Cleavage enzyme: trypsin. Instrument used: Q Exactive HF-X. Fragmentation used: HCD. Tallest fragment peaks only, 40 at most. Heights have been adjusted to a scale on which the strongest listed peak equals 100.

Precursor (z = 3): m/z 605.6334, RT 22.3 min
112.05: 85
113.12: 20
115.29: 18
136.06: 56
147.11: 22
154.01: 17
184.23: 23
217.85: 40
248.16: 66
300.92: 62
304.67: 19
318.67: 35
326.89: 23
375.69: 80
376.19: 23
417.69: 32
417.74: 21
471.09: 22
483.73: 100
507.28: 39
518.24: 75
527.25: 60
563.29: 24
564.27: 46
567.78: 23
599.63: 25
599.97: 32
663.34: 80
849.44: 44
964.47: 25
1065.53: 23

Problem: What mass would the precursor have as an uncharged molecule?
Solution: Taking the proton mass 1.00728 off the m/z and then multiplying by 3 gives 1813.878 Da.

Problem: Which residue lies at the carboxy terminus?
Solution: Lysine [K].

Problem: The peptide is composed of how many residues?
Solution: 16 residues long.

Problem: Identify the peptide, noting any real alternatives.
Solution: VRNHENTDSVVSNDTK
Posterior probability: 99%
Not ruled out: none

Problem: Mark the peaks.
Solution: 147.11 is y1; 248.16 is y2; 318.67 is b5 2+; 375.69 is b6 2+; 483.73 is b8 2+; 507.28 is b4; 518.24 is b9-H2O 2+; 527.25 is b9 2+; 564.27 is y5; 567.78 is b10-H2O 2+; 599.63 is parent-H2O 3+; 663.34 is y6; 849.44 is y8; 964.47 is y9; 1065.53 is y10

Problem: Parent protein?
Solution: DNA topoisomerase 4 subunit B (parE, A0ABS7V3Y2, Leuconostoc gelidum), residues 661 to 676.